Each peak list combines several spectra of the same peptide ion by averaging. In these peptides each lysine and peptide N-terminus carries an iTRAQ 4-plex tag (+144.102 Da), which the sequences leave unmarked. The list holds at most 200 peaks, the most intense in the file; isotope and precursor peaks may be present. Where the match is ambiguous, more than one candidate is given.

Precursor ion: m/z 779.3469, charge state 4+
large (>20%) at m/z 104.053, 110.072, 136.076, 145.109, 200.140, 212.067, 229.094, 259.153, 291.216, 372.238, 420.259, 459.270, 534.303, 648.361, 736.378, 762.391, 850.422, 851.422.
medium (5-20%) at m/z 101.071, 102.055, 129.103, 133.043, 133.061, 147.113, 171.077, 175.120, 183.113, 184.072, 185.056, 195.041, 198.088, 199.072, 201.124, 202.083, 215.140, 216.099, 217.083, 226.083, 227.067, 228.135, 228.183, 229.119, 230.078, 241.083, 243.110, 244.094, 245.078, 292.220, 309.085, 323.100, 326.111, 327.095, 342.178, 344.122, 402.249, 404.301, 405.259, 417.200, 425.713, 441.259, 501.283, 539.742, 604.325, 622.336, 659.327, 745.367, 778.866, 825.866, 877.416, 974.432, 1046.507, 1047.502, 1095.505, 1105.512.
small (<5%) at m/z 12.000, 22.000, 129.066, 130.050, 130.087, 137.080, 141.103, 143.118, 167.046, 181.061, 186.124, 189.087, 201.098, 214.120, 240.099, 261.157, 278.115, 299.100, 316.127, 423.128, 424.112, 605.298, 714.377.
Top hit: NISYNNMNLTDENNNNNNDNNNEK
Conf.: 0.99
PTMs: only the fixed ones
Calculated monoisotopic mass: 3113.3584 Da
Share of listed intensity explained: 67%
Backbone bonds with an ion: 13 of 23
Peaks accounted for: 102.055: imm E | 104.053: imm M | 136.076: imm Y | 137.080: imm Y isotope | 145.109: tag ion | 183.113: int. IS-H2O | 189.087: int. TD-CO | 199.072: int. TD-H2O | 200.140: int. NL-CO | 201.098: int. NN-CO | 201.124: int. IS | 202.083: int. ND-CO | 215.140: int. LT | 216.099: int. EN-CO | 217.083: int. TD | 226.083: int. EN-H2O | 227.067: int. DE-H2O | 228.135: int. NL | 229.094: int. NN | 230.078: int. ND | 244.094: int. EN | 245.078: int. DE | 259.153: b1+ | 278.115: int. YN | 291.216: y1+ | 292.220: y1+ isotope | 344.122: int. NND | 372.238: b2+ | 402.249: y2-H2O+ | 420.259: y2+ | 441.259: b3-H2O+ | 459.270: b3+ | 534.303: y3+ | 604.325: b4-H2O+ | 622.336: b4+ | 736.378: b5+ | 745.367: y5-NH3+ | 762.391: y5+ | 850.422: b6+ | 851.422: b6+ isotope | 877.416: y6+ | 974.432: y7-NH3+ | 1095.505: b8+ | 1105.512: y8+

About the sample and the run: Sample from Plasmodium falciparum. Fragmentation method: HCD.